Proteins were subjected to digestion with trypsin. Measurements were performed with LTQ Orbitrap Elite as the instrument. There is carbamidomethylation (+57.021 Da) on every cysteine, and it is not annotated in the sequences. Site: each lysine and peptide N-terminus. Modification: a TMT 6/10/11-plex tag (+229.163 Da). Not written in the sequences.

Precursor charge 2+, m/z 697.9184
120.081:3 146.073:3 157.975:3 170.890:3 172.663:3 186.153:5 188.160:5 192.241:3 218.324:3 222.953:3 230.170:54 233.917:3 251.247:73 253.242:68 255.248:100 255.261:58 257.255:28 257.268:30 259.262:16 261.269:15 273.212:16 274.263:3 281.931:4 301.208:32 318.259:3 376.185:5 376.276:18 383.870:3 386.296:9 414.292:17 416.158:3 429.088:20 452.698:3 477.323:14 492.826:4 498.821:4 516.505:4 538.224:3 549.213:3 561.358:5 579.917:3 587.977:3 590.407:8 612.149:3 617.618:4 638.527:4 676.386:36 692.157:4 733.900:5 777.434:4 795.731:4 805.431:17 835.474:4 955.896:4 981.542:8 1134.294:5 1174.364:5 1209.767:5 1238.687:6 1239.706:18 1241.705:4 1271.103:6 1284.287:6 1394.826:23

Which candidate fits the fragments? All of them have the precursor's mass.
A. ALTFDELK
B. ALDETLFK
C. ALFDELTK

C. Per candidate, the matched b and y ions number 5 for A, 4 for B and 9 for C.

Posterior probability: 99%
Ions assigned:
120.08	imm(F)
230.17	intact tag
273.21	a1
301.21	b1
376.19	internal-LFD
376.28	y1
386.30	a2
414.29	b2
477.32	y2
561.36	b3
590.41	y3
676.39	b4
777.43	a5
805.43	b5
981.54	y6
1394.83	precursor